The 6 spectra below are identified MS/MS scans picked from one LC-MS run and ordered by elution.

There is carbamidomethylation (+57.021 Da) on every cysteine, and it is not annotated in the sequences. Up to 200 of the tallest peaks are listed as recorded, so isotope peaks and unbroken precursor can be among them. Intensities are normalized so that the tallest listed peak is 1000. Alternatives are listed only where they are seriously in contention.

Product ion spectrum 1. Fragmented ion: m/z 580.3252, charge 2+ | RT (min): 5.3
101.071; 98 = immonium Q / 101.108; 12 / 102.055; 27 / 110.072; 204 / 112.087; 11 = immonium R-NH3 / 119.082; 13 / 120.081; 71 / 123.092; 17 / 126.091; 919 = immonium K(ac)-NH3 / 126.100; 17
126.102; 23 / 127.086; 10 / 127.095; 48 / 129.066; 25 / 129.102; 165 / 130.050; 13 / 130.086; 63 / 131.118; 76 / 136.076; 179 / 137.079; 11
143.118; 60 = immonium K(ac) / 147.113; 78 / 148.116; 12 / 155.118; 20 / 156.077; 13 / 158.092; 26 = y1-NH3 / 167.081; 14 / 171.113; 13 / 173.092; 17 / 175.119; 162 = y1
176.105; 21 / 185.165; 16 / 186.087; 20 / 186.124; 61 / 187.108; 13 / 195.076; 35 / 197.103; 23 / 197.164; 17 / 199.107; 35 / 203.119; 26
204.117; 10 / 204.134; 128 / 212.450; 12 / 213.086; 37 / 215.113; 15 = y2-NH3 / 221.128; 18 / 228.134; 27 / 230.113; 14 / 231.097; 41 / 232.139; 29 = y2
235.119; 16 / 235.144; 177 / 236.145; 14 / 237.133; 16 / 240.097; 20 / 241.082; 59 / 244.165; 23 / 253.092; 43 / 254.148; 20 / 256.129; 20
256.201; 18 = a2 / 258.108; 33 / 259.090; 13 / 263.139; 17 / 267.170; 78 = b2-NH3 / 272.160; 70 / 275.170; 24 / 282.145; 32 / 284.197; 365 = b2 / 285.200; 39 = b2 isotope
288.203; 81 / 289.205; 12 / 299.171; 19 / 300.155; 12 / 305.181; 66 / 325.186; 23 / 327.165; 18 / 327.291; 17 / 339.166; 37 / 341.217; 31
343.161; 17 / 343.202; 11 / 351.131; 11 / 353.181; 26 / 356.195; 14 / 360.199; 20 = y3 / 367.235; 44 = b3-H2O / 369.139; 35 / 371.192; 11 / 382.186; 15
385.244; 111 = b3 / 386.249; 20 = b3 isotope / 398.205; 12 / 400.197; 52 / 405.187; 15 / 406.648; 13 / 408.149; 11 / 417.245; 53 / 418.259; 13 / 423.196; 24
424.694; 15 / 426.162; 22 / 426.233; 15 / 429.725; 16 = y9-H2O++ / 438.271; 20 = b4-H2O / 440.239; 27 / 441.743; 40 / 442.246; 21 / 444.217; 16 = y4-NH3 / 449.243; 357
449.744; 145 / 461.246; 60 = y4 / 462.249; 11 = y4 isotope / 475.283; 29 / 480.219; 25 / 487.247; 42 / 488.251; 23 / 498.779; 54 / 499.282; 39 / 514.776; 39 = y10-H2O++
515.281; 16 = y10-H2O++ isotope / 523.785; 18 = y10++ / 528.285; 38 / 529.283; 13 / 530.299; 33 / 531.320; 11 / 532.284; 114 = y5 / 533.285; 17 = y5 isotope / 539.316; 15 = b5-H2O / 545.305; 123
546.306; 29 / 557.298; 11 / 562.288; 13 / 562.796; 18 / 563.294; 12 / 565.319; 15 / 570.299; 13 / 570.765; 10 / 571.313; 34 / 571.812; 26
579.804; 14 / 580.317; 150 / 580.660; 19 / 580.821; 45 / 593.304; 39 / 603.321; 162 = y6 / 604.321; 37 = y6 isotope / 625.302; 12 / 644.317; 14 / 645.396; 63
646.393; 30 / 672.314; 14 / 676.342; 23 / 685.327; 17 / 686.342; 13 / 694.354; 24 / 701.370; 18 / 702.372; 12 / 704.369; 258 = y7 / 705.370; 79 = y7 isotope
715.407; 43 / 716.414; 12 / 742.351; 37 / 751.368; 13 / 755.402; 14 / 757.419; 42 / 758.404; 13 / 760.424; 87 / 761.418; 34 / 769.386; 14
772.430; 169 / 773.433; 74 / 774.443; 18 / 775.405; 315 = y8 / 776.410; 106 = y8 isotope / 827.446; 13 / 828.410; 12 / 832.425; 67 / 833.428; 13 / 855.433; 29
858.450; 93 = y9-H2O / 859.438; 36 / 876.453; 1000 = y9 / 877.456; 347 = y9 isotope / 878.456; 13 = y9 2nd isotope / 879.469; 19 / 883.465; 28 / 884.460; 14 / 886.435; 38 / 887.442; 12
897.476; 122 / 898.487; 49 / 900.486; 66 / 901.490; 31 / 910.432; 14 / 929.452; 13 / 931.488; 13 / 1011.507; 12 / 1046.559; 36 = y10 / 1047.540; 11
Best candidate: LK[Acetyl]TATAATQGR
Reliability: high, 99%
Other candidates: none close
Formula: C48H86N16O17 | Calculated monoisotopic mass: 1158.6357 Da | Bonds covered: 10 of 10 | Taxon: Streptomyces coelicolor

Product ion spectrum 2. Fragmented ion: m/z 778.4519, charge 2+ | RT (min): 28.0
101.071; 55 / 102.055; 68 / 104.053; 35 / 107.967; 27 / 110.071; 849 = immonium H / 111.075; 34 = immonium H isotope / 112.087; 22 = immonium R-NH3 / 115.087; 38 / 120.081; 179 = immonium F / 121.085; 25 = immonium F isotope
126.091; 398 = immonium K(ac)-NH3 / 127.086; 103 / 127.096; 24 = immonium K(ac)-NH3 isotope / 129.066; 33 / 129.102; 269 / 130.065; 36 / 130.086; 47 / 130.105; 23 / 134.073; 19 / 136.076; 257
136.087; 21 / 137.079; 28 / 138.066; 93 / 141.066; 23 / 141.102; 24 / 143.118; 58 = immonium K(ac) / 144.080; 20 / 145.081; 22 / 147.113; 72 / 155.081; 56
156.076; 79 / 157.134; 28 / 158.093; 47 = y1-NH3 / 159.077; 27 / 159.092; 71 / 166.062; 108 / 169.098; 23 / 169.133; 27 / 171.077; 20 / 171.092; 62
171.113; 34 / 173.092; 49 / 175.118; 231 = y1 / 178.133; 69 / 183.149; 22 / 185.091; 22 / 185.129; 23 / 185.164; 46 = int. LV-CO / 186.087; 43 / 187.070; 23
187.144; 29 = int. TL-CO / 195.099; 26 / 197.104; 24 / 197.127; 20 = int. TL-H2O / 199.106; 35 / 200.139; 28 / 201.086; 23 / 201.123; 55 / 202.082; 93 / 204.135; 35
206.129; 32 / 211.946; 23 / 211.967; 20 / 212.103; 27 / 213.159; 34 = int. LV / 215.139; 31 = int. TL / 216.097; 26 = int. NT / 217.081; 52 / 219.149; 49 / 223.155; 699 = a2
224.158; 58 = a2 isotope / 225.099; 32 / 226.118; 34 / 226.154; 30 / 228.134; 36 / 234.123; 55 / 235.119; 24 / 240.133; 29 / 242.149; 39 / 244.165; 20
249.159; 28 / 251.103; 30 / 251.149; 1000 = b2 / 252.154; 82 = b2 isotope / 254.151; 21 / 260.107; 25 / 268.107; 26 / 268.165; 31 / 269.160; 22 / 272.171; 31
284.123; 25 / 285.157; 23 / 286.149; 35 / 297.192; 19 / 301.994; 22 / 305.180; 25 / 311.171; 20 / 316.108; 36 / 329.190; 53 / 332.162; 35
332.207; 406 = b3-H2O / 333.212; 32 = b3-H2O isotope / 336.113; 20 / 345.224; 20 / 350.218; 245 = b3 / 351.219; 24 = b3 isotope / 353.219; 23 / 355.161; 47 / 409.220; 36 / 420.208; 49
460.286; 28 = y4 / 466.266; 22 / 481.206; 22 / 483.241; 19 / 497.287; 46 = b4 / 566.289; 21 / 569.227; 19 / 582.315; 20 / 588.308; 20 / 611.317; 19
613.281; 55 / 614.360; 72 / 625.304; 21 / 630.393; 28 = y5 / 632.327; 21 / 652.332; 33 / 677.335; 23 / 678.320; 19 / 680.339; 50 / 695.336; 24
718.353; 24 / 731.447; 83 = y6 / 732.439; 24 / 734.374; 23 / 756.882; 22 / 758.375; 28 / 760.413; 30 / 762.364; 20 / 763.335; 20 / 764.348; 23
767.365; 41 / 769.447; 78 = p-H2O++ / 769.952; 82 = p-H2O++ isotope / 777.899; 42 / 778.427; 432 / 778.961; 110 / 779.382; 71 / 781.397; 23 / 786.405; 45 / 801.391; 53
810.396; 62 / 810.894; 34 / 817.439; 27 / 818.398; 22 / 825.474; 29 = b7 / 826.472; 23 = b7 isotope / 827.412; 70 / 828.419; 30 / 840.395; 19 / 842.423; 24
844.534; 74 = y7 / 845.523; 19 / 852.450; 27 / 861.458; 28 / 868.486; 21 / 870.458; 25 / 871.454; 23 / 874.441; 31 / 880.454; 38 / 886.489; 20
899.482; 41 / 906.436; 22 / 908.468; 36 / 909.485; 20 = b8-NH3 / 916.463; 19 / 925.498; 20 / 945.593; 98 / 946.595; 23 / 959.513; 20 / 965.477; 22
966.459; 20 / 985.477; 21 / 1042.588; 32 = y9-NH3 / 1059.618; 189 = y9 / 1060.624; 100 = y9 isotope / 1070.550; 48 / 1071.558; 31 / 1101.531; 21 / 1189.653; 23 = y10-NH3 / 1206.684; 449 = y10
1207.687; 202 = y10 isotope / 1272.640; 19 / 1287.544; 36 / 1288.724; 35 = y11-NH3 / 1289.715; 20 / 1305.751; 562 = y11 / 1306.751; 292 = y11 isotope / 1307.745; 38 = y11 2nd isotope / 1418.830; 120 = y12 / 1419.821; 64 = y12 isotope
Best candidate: HLVFNTLTK[Acetyl]SVVR
Reliability: high, 99%
Other candidates: none close
Formula: C71H118N20O19 | Calculated monoisotopic mass: 1554.8882 Da | Bonds covered: 9 of 12 | Taxon: Streptomyces coelicolor

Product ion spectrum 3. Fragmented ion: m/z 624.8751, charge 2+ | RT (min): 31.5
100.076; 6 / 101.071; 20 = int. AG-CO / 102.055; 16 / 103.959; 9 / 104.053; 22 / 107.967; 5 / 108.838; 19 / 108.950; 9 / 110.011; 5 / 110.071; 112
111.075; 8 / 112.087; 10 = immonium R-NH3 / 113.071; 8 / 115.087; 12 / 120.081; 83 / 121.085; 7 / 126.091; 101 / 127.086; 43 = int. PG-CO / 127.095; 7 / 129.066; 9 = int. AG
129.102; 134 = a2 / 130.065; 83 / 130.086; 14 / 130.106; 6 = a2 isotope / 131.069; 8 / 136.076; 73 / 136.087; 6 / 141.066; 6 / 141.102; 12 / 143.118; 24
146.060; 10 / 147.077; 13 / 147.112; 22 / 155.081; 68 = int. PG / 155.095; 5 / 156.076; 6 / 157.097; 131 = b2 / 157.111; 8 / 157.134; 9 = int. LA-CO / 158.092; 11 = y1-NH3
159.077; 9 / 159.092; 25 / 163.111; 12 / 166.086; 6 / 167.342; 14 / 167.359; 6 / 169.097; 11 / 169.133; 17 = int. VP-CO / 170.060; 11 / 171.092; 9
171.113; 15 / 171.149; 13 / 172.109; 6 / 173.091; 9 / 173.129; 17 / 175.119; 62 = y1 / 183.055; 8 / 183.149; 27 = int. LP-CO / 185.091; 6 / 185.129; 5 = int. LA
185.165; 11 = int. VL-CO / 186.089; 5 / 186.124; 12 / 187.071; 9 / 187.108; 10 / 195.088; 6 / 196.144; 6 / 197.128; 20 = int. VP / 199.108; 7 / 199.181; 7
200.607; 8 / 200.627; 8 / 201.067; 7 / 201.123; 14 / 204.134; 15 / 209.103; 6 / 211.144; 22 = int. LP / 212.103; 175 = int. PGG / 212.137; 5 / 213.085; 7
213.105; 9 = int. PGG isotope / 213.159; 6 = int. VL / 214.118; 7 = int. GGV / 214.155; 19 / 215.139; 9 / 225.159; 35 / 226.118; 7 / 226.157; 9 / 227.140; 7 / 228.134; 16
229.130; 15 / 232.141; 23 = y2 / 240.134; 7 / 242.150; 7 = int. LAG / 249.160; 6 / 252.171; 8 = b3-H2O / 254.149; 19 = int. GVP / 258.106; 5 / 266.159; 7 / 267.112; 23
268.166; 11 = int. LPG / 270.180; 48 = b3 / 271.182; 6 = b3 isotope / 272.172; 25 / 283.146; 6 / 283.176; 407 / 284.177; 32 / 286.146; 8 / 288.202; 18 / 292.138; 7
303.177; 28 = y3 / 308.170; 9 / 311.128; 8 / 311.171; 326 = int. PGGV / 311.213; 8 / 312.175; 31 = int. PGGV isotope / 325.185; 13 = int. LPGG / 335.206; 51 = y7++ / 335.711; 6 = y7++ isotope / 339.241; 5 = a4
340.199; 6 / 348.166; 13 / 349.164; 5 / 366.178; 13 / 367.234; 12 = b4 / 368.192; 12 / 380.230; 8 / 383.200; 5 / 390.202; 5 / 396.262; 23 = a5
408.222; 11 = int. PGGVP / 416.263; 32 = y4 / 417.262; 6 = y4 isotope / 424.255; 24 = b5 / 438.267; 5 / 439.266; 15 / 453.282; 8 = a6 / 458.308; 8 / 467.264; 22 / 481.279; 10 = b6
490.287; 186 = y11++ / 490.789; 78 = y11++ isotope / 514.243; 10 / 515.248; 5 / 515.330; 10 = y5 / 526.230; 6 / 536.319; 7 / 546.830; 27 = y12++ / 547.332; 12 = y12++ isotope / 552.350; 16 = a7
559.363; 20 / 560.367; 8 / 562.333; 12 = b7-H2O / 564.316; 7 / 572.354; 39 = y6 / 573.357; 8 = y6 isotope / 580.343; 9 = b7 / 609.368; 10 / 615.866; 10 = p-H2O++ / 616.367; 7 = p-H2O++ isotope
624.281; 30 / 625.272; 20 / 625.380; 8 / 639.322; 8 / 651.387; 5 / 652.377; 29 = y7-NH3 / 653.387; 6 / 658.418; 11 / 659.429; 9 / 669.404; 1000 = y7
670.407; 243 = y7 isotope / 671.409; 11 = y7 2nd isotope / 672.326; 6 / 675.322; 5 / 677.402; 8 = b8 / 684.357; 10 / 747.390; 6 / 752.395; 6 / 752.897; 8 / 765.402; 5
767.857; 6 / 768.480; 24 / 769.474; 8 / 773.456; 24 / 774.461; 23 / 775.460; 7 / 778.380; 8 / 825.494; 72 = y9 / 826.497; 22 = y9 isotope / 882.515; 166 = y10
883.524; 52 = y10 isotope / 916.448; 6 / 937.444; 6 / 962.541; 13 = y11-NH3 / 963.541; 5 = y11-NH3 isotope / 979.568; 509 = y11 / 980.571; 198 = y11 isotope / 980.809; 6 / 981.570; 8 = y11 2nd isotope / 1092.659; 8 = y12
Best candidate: GVLPGGVPGVLAGR
Reliability: high, 99%
Other candidates: none close
Formula: C56H97N17O15 | Calculated monoisotopic mass: 1247.7350 Da | Bonds covered: 12 of 13 | Taxon: Streptomyces coelicolor

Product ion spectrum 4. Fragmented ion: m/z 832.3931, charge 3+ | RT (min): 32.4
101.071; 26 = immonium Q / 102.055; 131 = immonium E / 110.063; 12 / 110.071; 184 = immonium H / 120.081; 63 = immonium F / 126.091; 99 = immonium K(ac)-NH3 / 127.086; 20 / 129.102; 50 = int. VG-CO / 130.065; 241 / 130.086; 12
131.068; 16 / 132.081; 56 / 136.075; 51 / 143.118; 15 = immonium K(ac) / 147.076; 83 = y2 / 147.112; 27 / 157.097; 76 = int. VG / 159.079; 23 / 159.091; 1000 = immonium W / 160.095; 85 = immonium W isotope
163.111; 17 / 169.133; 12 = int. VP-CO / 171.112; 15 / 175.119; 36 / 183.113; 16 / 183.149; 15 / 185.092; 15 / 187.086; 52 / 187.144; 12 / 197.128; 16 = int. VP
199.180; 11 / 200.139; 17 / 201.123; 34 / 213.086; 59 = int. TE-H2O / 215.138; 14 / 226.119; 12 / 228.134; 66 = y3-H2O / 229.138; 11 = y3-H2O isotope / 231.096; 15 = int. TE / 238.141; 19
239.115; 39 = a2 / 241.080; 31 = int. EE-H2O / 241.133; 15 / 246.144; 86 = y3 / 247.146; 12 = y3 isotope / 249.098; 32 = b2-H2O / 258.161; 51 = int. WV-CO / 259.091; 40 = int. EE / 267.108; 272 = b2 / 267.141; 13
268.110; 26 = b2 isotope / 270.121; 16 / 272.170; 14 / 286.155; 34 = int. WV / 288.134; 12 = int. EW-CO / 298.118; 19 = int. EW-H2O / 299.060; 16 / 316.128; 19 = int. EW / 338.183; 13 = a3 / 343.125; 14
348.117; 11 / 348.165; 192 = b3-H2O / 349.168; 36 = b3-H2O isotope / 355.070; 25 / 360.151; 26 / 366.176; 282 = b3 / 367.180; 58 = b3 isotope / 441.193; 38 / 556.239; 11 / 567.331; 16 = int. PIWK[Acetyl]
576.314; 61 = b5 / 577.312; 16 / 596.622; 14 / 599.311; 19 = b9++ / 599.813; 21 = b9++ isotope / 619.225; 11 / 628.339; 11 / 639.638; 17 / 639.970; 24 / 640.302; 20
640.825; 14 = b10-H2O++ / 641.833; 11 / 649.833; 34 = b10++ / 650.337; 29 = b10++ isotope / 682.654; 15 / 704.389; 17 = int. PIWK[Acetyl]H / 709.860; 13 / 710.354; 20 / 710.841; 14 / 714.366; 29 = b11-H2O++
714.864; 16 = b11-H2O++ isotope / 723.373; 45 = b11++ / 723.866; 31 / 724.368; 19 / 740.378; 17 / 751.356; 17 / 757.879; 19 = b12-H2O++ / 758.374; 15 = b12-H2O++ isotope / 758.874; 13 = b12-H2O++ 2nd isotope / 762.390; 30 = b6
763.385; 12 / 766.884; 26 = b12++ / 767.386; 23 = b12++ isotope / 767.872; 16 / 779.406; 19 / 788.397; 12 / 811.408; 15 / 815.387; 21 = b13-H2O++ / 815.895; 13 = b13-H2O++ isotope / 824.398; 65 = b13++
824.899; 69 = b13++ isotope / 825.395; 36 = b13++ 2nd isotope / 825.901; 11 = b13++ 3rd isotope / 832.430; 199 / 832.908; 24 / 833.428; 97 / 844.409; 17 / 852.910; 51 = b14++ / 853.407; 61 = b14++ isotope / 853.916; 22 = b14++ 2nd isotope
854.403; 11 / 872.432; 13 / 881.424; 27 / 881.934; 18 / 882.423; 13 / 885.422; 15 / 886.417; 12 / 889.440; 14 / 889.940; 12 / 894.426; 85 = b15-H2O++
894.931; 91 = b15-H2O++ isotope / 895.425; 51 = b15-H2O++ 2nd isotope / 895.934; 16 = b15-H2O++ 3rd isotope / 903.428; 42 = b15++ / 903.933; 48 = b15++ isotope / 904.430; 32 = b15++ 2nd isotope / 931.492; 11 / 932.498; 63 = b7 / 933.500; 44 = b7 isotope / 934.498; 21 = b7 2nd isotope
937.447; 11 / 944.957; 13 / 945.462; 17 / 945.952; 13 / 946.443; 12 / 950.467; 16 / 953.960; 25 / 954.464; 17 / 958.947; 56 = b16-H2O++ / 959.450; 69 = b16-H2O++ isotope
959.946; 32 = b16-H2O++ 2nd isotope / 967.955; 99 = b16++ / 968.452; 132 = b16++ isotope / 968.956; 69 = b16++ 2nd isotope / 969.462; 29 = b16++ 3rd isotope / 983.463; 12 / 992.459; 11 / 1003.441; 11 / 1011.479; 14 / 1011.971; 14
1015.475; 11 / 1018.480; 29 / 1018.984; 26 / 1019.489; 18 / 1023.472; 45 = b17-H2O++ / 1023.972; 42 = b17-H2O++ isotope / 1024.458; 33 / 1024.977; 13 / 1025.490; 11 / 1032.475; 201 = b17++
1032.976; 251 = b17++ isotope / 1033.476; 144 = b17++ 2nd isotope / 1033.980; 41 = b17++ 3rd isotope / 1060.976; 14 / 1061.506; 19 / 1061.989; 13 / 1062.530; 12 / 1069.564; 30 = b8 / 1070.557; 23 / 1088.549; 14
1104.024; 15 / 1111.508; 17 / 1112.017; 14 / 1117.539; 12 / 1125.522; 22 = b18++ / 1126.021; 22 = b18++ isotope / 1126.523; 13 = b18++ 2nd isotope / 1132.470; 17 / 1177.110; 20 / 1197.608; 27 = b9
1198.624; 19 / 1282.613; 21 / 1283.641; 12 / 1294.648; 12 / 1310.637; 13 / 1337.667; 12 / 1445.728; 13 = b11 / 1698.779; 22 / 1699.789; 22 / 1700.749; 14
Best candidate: HEVPIWK[Acetyl]HQTFSDGTEEWVGA
Reliability: high, 99%
Other candidates: none close
Formula: C114H159N29O35 | Calculated monoisotopic mass: 2494.1553 Da | Bonds covered: 17 of 20 | Taxon: Streptomyces coelicolor

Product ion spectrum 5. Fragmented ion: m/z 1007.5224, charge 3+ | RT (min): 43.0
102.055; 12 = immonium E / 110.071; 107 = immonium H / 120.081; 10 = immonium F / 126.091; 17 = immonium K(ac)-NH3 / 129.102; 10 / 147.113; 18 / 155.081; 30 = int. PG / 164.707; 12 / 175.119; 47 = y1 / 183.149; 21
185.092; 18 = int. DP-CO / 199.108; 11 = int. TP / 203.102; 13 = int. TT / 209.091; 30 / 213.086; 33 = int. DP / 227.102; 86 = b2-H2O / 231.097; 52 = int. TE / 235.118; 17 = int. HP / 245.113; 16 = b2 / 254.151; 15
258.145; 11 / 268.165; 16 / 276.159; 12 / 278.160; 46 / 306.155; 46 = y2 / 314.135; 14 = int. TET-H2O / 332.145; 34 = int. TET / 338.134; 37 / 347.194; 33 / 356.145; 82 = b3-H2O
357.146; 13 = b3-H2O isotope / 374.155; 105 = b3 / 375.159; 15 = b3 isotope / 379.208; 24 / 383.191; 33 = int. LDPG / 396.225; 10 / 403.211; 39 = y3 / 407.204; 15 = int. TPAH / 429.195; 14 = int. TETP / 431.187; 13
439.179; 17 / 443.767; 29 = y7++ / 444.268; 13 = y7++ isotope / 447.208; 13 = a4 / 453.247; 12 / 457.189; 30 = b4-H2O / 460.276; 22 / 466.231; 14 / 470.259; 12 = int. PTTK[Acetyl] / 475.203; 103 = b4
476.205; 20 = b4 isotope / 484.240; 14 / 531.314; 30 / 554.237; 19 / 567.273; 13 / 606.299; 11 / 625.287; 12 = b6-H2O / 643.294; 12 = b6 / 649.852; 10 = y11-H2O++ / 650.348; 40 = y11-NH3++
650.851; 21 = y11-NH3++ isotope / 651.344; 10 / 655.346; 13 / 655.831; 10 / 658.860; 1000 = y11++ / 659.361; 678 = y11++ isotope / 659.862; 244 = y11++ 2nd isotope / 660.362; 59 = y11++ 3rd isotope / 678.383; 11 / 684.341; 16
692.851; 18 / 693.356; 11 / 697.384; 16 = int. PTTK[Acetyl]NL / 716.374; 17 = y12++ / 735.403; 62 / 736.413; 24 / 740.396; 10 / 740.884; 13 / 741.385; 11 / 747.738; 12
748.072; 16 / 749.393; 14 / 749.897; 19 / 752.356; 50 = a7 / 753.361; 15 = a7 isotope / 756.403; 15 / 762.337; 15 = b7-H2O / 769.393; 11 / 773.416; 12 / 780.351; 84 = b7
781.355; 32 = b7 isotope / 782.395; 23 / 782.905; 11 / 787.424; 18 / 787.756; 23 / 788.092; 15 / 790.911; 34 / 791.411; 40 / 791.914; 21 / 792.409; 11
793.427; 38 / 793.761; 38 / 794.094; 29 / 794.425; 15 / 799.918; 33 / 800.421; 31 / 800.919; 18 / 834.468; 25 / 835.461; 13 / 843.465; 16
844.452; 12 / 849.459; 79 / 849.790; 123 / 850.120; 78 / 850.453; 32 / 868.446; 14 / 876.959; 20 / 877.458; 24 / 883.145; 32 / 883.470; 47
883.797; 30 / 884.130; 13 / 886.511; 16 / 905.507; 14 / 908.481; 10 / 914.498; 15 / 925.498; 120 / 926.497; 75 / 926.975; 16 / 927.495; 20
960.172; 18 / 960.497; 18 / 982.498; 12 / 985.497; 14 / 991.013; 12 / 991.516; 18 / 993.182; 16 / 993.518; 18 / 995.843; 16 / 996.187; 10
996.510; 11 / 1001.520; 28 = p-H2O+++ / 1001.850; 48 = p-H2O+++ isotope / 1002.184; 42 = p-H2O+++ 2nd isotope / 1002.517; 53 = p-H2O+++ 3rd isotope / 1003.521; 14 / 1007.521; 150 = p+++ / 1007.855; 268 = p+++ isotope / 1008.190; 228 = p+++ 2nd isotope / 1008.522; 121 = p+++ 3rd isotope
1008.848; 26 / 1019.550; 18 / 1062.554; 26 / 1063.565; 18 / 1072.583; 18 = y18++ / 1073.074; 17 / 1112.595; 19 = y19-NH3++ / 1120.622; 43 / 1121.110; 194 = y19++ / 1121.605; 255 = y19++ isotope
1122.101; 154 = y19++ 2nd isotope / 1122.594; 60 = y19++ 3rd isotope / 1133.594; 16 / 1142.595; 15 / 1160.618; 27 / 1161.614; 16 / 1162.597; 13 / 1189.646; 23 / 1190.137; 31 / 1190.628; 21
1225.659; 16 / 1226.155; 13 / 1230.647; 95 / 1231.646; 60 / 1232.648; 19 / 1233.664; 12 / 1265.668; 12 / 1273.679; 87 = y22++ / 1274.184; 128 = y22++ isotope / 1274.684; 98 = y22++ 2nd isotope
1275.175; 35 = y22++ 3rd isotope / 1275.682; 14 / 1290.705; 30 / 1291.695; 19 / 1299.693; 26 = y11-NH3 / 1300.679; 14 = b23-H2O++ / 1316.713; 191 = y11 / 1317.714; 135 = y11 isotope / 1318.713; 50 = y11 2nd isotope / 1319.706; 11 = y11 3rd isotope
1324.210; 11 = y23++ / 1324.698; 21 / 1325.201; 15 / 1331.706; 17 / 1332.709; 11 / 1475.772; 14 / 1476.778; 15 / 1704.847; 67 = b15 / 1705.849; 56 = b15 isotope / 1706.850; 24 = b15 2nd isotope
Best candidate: [Acetyl]-TTETPAHPTTK[Acetyl]NLLDPGFELTLRPMR
Reliability: fairly high, 90%
Other candidates: none close
Formula: C133H214N36O42S | Calculated monoisotopic mass: 3019.5437 Da | Bonds covered: 12 of 25 | Taxon: Streptomyces coelicolor

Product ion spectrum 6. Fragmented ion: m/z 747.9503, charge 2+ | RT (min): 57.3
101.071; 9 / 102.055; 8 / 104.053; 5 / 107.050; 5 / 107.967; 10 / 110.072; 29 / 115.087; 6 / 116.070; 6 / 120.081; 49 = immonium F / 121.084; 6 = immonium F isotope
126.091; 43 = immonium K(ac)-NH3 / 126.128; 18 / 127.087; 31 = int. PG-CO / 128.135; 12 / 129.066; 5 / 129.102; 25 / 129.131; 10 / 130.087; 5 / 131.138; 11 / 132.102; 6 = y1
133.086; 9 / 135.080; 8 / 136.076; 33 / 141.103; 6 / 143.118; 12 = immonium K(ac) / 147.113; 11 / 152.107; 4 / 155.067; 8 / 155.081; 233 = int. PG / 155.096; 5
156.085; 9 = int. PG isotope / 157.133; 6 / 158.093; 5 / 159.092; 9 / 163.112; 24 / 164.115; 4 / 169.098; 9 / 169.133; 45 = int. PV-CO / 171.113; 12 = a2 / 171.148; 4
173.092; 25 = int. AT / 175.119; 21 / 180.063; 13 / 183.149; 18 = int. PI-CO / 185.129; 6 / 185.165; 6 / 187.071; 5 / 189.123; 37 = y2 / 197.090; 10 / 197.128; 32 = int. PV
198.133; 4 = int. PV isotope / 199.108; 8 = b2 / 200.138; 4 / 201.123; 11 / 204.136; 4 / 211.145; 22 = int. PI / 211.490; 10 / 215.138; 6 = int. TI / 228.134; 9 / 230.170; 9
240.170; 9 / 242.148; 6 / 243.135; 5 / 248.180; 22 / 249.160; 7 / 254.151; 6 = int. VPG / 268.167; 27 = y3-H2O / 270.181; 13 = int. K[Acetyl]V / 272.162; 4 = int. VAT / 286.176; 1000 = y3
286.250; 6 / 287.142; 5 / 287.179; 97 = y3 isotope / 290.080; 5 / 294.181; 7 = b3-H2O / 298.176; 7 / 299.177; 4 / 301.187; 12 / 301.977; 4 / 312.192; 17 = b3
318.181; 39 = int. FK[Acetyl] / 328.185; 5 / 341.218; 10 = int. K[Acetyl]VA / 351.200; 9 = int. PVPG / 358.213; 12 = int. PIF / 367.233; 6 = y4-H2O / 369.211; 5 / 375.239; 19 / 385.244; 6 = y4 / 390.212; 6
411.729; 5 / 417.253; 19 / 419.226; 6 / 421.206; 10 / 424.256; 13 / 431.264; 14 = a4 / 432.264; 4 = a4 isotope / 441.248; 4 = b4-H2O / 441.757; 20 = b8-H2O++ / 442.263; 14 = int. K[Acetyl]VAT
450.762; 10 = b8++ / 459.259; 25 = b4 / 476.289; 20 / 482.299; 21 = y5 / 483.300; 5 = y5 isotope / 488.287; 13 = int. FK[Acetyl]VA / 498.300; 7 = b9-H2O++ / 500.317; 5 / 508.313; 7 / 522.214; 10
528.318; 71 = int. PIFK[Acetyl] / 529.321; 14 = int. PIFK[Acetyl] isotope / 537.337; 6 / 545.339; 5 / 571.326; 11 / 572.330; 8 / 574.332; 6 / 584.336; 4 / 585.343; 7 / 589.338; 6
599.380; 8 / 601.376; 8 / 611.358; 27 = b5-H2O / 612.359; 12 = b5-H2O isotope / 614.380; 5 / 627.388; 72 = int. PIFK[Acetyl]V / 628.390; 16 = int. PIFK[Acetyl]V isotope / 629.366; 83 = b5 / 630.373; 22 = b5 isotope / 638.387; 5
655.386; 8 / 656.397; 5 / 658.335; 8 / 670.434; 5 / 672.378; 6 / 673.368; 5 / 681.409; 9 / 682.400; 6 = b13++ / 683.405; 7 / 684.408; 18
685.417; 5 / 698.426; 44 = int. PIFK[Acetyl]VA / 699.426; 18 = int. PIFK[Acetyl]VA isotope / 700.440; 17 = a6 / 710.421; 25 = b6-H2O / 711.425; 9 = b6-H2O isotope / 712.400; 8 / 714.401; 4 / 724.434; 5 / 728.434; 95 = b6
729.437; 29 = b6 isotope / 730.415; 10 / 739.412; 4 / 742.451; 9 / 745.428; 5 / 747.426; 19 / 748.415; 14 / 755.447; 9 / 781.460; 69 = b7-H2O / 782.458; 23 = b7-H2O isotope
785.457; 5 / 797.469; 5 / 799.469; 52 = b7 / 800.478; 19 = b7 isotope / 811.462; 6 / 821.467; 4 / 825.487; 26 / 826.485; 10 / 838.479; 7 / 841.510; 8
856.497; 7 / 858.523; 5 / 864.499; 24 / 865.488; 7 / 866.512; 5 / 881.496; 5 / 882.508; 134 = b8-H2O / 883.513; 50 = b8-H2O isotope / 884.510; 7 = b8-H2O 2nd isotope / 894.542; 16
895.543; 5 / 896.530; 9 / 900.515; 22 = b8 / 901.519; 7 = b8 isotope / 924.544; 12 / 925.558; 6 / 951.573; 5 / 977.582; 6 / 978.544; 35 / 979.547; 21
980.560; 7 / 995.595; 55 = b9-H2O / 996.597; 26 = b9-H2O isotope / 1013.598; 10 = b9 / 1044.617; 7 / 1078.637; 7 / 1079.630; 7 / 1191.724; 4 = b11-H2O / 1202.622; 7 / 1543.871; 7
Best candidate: TPIFK[Acetyl]VATIPVPGL
Reliability: high, 99%
Other candidates: none close
Formula: C73H119N15O18 | Calculated monoisotopic mass: 1493.8858 Da | Bonds covered: 12 of 13 | Taxon: Streptomyces coelicolor

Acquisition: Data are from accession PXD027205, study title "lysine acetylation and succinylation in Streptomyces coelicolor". Organism: Streptomyces coelicolor. Recorded for this sample: strain: M145; material: mycelium cells; medium: TSB with 50 mM glucose; time: log phase, 2 days. Proteolysis was carried out with trypsin. The measurements used Q Exactive HF-X as the mass spectrometer and HCD for fragmentation.